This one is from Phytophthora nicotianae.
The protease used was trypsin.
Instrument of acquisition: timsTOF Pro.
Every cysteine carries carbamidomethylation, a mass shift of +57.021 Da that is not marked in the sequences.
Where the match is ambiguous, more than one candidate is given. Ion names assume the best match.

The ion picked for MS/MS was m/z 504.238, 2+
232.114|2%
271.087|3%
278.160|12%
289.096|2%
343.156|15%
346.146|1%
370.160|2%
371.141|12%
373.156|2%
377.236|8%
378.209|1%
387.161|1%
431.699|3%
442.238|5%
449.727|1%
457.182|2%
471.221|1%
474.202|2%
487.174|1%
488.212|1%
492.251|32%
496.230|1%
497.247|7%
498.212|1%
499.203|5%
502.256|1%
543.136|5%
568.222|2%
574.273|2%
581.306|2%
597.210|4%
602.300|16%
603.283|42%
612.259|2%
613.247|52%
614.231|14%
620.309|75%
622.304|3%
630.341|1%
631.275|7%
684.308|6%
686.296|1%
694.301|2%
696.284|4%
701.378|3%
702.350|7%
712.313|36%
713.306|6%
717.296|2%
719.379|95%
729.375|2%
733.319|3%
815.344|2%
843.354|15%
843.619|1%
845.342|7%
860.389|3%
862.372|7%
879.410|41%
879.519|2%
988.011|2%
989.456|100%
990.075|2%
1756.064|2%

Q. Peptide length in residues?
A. Length: 8 residues.

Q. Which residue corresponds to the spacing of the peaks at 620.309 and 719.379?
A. The distance between the peaks is 99.070, which fits the residue mass of valine (V), 99.068.

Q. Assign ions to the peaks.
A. 271.087 [b2-H2O] | 289.096 [b2] | 346.146 [internal-DVM] | 370.160 [b3-H2O] | 371.141 [b3-NH3] | 431.699 [y7-NH3 2+] | 474.202 [internal-QDVM] | 492.251 [y4] | 498.212 [b4-H2O] | 499.203 [b4-NH3] | 602.300 [y5-H2O] | 603.283 [y5-NH3] | 613.247 [b5-H2O] | 614.231 [b5-NH3] | 620.309 [y5] | 702.350 [y6-NH3] | 712.313 [b6-H2O] | 719.379 [y6] | 843.354 [b7-H2O] | 879.410 [y7]

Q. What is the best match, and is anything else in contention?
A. QCVQDVMK [confident]

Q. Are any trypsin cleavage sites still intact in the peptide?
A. Zero.